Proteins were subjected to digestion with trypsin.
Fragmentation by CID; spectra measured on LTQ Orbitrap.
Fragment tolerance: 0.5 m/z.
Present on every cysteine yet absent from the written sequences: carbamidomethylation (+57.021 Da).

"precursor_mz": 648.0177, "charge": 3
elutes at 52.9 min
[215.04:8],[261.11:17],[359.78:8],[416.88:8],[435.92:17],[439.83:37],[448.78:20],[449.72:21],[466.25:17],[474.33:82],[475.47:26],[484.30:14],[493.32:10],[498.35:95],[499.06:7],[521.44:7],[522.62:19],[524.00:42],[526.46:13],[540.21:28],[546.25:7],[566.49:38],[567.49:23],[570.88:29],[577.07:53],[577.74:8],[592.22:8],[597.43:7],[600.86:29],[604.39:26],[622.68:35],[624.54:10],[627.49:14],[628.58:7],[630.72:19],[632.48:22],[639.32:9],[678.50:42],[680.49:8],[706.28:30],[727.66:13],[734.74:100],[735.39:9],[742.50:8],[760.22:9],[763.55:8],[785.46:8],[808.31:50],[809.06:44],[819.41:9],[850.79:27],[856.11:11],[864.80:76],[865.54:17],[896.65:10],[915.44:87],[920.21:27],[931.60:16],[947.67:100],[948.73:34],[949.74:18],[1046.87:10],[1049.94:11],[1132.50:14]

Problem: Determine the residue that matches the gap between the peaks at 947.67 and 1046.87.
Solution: The difference is 99.20, which corresponds to valine (V), residue mass 99.07.

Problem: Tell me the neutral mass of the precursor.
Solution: 1941.031 Da, the result of (m/z minus 1.00728) times 3.

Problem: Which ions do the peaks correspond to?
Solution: y4 = 566.49, y7 +GNL = 850.79, y8 +P = 947.67, y8^2+ = 474.33, y9 +V = 1046.87, y9^2+ = 524.00, y13^2+ = 706.28, y14^2+ +G = 734.74, y15^2+ +M[Oxidation] = 808.31, y16^2+ +I = 864.80, y16^3+ = 577.07, y17^2+ +T = 915.44, b9 = 896.65, b9^2+ = 448.78, b10^2+ +V = 498.35, b8-17 = 742.50, b13^2+ or a7 = 632.48, y8 M+1 = 948.73

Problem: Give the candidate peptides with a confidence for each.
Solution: ITIM[Oxidation]GGAVHVPGNLFFPR
Certainty: confident, 99%

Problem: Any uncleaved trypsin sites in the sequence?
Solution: None.

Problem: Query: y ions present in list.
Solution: y4, y7, y8, y9, y13, y14, y15, y16 and y17.